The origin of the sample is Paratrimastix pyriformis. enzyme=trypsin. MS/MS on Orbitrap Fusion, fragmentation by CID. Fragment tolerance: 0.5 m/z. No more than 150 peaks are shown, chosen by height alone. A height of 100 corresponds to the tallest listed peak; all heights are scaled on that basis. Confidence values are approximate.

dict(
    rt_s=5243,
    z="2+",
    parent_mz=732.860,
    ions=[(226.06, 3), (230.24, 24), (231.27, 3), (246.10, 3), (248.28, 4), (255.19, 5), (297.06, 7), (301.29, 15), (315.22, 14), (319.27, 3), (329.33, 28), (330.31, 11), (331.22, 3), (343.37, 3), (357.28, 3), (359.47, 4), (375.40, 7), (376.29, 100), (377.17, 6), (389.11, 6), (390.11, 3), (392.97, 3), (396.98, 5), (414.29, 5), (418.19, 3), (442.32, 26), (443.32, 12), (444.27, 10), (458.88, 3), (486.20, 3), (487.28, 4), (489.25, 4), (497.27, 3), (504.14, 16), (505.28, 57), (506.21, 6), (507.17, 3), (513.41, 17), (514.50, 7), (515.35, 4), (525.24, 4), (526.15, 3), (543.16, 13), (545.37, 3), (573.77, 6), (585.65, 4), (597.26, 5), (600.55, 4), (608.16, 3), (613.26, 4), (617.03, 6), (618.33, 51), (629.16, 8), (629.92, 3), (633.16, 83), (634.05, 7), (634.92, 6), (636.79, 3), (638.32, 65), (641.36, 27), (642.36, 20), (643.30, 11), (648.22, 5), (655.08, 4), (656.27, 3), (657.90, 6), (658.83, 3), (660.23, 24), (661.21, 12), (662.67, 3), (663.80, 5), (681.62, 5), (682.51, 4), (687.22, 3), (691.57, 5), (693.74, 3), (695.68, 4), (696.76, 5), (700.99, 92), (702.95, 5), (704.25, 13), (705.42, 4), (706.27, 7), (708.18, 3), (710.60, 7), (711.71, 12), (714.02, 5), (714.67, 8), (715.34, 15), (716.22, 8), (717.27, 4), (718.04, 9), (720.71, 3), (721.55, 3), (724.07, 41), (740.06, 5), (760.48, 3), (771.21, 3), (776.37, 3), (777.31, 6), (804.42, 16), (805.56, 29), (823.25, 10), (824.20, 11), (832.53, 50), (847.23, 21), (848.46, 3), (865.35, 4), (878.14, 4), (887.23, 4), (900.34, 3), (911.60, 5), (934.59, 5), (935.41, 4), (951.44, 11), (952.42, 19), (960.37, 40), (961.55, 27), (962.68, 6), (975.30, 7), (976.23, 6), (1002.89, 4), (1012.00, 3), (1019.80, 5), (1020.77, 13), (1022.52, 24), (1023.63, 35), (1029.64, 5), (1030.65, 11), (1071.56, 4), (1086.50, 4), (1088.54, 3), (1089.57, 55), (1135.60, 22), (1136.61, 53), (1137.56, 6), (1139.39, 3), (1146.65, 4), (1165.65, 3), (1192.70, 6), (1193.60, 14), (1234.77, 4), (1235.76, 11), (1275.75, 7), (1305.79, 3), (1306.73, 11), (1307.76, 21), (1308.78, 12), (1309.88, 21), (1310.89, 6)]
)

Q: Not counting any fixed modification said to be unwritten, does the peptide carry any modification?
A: Yes, it bears acetylation on the N-terminus, oxidation on M1 and a TMT 6/10/11-plex tag on K10.

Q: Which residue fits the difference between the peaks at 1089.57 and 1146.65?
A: The gap equals 57.08 and corresponds to glycine (G), which has a residue mass of 57.02.

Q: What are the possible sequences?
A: [+42.0106]-M[+15.9949]EGQEVDLEK[+229.1629] (confidence 99%)

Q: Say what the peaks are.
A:
ion	m/z
y1	376.29
y2	505.28
y3	618.33
y5	832.53
y6	961.55
y7	1089.57
y8	1146.65
y9++	638.32
b4	504.14
b5	633.16
b7	847.23
b8	960.37
y7-H2O	1071.56
b4-H2O	486.20
a6	704.25
y4-H2O or b6-NH3	715.34
parent-H2O++	724.07
y1 M+1	377.17
y2 M+1	506.21
b5 M+1	634.05
y6 M+1	962.68